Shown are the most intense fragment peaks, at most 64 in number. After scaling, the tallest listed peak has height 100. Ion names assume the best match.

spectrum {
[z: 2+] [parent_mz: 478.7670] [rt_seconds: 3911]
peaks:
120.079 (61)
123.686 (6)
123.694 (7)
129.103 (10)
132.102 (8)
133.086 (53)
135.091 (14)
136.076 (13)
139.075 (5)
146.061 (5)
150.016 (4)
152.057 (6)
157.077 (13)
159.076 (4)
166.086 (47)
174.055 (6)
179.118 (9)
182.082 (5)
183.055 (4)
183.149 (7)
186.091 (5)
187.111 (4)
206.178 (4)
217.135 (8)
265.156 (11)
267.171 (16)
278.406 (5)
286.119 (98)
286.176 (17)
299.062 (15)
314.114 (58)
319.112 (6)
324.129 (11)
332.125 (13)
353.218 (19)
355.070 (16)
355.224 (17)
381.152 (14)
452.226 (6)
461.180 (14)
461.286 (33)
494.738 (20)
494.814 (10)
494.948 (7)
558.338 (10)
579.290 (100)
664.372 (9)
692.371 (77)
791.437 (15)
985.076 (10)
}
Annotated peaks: 166.086 -> y1 +F, 265.156 -> y2 +V, 324.129 -> b3 +DAH, 381.152 -> b4 +G, 579.290 -> b6 +VV, 692.371 -> b7 +I, 791.437 -> b8 +V, 159.076 -> a2, 120.079 -> immonium F
Leading candidate: DAHGVVIVF (confidence 99%)
Mods: none
Calculated mass: 955.5127 Da
Mass error: +7.0 ppm
Explained intensity: 36%
Bonds covered: 5 of 8
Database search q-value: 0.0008
Taxon: Homo sapiens
Order not fixed by the main ion series: D1-H3

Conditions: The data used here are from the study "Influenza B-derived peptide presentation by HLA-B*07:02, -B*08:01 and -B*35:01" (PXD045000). The biological material was derived from Homo sapiens. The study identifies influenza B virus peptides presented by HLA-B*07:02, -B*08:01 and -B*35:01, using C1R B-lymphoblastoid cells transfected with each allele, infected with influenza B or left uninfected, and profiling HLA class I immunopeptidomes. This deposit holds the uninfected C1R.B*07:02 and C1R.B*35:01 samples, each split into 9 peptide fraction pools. Data were acquired on peptides that had not been treated with a protease. Instrument = Q Exactive.